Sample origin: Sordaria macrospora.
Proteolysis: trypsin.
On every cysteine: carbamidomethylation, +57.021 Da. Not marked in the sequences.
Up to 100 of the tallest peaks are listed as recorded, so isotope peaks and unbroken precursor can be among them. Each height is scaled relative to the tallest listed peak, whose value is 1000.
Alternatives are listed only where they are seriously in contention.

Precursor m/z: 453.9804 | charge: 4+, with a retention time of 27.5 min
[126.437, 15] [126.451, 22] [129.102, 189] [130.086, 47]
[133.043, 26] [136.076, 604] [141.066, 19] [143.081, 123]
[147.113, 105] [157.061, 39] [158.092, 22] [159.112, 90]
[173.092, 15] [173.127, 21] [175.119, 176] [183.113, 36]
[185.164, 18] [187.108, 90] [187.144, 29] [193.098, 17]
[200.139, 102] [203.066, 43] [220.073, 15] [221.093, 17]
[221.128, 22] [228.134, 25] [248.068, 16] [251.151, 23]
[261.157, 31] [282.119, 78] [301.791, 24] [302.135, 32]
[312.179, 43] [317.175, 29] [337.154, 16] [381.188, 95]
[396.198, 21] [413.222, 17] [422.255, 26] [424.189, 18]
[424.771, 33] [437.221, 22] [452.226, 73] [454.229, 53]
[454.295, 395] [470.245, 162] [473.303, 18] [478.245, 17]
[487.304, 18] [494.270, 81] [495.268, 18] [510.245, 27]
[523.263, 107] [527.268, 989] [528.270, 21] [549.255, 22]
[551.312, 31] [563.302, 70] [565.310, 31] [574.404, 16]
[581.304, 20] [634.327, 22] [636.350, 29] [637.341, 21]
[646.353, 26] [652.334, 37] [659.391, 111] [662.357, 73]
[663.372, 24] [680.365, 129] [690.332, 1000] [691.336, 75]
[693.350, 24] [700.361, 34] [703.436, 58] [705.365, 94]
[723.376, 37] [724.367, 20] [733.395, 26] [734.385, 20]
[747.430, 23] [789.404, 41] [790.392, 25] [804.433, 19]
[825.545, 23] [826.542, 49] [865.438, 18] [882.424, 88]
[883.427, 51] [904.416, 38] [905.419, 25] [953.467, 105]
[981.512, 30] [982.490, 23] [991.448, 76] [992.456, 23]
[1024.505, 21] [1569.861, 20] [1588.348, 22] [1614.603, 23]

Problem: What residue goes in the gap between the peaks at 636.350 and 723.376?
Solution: It works out to 87.026, which fits serine (S) (residue mass 87.032).

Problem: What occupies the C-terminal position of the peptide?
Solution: That is arginine (R).

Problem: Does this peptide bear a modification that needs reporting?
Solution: No reportable modification.

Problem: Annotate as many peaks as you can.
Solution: y1 +R = 175.119, y2 +H = 312.179, y3 +T = 413.222, y4 +G = 470.245, y5 +G = 527.268, y6 +Y = 690.332, y7 +V = 789.404, y8 +D = 904.416, y9 +S = 991.448, b2 +AA = 143.081, b5 +GSH = 424.189, b6 +V = 523.263, b7 +I = 636.350, b8 +S = 723.376, b11 +VSD = 1024.505, y1-NH3 = 158.092, y3-NH3 = 396.198, y5-NH3 = 510.245, y6-NH3++ = 337.154, b8-H2O = 705.365, b9-H2O = 804.433, a6 = 495.268, int(SV-CO) = 159.112, int(SV) = 187.108, int(YG-CO) = 193.098, int(SD) = 203.066, int(YG) = 221.093, int(GSH) = 282.119, int(VSD) = 302.135, int(GSHV) = 381.188, immonium Y = 136.076, y5 13C = 528.270, y6 13C = 691.336, y8 13C = 905.419, y9 13C = 992.456

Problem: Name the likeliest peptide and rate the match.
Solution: AAGSHVISVSDVYGGTHR
Reliability: high, 99%